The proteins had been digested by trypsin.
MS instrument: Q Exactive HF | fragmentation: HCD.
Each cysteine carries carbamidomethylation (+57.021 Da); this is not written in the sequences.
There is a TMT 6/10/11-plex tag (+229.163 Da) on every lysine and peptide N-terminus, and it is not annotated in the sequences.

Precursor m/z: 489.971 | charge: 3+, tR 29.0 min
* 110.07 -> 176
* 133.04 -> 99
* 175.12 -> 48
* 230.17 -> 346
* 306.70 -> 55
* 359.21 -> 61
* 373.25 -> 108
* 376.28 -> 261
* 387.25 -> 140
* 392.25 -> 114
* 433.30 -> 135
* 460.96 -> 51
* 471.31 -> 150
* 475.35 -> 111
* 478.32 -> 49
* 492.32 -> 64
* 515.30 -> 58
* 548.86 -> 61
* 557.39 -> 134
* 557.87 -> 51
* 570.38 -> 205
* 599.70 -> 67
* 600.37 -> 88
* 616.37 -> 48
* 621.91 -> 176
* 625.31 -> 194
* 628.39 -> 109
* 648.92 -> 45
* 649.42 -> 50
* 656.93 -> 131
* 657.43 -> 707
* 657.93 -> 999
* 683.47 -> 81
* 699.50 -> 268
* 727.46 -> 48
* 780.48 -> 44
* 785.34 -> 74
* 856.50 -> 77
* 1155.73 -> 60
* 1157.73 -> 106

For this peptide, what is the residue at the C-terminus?
Lysine (K).

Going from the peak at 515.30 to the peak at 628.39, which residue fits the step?
A gap of 113.09 fits leucine or isoleucine (L/I), residue mass 113.08.

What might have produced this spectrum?
EGVLVEHVK, probability 99%

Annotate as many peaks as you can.
mz,ion
230.17,intact tag
376.28,y1
110.07,immonium H
475.35,y2
628.39,b4
856.50,b6
359.21,b1
515.30,b3
306.70,y3^2
727.46,b5

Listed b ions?
b1, b3, b4, b5 and b6.

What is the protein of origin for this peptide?
bis(5'-adenosyl)-triphosphatase (Enpp4, A0ABK0LW61), residues 206 to 214.

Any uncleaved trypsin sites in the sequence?
None present.